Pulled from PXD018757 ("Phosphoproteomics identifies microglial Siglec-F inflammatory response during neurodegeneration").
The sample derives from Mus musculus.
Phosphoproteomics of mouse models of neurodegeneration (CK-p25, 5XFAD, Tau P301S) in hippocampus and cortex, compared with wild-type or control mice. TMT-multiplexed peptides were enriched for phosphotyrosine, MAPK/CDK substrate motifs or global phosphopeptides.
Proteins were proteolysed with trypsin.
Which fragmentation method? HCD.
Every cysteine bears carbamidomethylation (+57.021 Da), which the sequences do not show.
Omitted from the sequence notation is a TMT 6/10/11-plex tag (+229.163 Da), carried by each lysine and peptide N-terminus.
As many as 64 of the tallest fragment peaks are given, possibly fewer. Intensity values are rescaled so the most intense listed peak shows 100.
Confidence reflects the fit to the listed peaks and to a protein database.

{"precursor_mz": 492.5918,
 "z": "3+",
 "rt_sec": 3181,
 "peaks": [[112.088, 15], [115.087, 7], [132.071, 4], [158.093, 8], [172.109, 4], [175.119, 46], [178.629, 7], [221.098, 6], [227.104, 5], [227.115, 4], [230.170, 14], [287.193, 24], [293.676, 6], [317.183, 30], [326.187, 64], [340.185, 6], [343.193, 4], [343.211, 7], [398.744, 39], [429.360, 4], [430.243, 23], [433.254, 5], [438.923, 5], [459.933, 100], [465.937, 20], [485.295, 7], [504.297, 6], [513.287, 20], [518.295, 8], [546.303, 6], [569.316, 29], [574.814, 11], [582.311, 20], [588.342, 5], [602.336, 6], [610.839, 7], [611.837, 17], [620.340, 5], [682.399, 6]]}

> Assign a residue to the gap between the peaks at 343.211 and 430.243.
gap=87.032; residue=serine (S); residue mass=87.032

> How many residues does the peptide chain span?
It contains 11 residues.

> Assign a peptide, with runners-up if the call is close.
GPES(+79.97)PLRSPAR (very high)

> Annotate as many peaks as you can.
* 112.088 = immonium R-NH3
* 158.093 = y1-NH3
* 172.109 = y3(2+)
* 175.119 = y1
* 227.104 = int PE
* 230.170 = tag ion
* 287.193 = b1
* 293.676 = y5(2+)
* 326.187 = y3-NH3
* 343.211 = y3
* 398.744 = y7(2+)
* 430.243 = y4
* 433.254 = y8-H3PO4(2+)
* 459.933 = parent-H3PO4(3+)
* 485.295 = a3
* 513.287 = b3
* 518.295 = b8-H3PO4(2+)
* 546.303 = y10-H3PO4(2+)
* 569.316 = y5-NH3
* 582.311 = b4-H3PO4
* 602.336 = b10-H3PO4(2+)
* 682.399 = y6-NH3

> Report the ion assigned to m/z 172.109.
m/z 172.109 is y3(2+): the last 3 residues (PAR), charge 2+.

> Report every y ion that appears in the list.
y1, y3, y4, y5 and y7.